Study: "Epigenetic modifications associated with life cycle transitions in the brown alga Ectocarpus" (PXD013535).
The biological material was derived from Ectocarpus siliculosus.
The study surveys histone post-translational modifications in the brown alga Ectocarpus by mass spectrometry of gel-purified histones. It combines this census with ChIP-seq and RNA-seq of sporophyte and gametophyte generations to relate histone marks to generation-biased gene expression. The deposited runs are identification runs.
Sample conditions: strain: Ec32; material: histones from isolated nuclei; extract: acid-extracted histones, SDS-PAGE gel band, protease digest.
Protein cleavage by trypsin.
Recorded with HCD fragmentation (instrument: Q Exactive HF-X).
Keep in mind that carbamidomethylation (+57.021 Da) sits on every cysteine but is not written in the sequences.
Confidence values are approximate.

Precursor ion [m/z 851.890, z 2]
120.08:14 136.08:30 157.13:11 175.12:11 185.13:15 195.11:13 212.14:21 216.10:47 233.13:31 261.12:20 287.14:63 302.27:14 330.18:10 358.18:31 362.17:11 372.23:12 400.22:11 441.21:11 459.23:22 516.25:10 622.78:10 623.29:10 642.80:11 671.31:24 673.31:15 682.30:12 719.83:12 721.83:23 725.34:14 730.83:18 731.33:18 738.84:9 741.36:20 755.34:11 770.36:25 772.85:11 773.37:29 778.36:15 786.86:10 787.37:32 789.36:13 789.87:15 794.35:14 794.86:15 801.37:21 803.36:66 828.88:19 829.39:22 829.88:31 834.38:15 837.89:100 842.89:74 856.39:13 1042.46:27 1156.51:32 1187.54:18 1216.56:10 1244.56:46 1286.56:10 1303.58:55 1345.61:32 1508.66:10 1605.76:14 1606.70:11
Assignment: SGAAIFNGEDASFNFR
Certainty: 0.90
Not ruled out: none
Elemental formula: C75H107N21O25
Protein's organism: Ectocarpus siliculosus
Order not fixed by the main ion series: S1-A3, G8-E9, A11-F15
Fragment matches:
mz,ion
842.89,prec-H2O++
287.14,b4
1303.58,y11
216.10,b3
1156.51,y10
1042.46,y9
829.39,b9-H2O
741.36,y6
120.08,immonium F
856.39,y7
372.23,a5
400.22,b5
175.12,y1
1286.56,y11-NH3